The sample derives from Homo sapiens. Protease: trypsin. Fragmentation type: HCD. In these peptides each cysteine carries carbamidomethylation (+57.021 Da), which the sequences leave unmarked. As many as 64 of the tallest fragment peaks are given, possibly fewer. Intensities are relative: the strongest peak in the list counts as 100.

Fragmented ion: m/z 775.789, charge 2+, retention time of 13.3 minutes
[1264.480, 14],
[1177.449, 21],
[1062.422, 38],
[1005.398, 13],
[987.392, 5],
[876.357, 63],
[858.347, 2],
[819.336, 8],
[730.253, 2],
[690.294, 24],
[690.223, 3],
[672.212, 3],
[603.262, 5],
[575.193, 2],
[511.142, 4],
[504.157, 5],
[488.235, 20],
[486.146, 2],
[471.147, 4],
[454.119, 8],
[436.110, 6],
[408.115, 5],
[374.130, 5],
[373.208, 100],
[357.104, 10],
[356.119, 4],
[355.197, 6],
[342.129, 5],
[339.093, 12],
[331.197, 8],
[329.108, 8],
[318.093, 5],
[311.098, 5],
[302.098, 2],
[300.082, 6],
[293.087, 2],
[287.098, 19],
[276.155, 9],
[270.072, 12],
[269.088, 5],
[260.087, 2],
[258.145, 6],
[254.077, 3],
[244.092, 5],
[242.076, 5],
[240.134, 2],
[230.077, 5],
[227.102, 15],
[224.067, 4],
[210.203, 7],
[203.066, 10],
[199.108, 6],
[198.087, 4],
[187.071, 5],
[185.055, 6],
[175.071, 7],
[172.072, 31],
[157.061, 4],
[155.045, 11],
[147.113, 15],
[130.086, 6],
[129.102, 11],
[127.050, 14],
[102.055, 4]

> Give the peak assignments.
147.113 = y1 +K, 276.155 = y2 +E, 373.208 = y3 +P, 488.235 = y4 +D, 603.262 = y5 +D, 690.294 = y6 +S, 819.336 = y7 +E, 876.357 = y8 +G, 1005.398 = y9 +E, 1062.422 = y10 +G, 1177.449 = y11 +D, 1264.480 = y12 +S, 172.072 = b2 +GN, 287.098 = b3 +D, 374.130 = b4 +S, 129.102 = y1-H2O, 130.086 = y1-NH3, 258.145 = y2-H2O, 355.197 = y3-H2O, 858.347 = y8-H2O, 987.392 = y9-H2O, 155.045 = b2-NH3, 269.088 = b3-H2O, 270.072 = b3-NH3, 356.119 = b4-H2O, 357.104 = b4-NH3, 471.147 = b5-H2O, 175.071 = internal DS-CO, 185.055 = internal DS-H2O, 187.071 = internal GE, 199.108 = internal PE-CO, 203.066 = internal DS, 227.102 = internal PE, 230.077 = internal ND, 242.076 = internal SDG-H2O, 244.092 = internal GEG, 260.087 = internal SDG, 300.082 = internal DSD-H2O, 302.098 = internal DGE, 318.093 = internal DSD, 342.129 = internal DPE, 102.055 = imm. E

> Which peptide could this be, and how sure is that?
GNDSDGEGESDDPEK (confidence 0.99)

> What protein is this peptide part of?
Vacuolar protein sorting-associated protein 4B (VPS4B, O75351), residues 99 to 113.

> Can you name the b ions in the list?
b2, b3 and b4.

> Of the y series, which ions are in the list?
y1, y2, y3, y4, y5, y6, y7, y8, y9, y10, y11 and y12.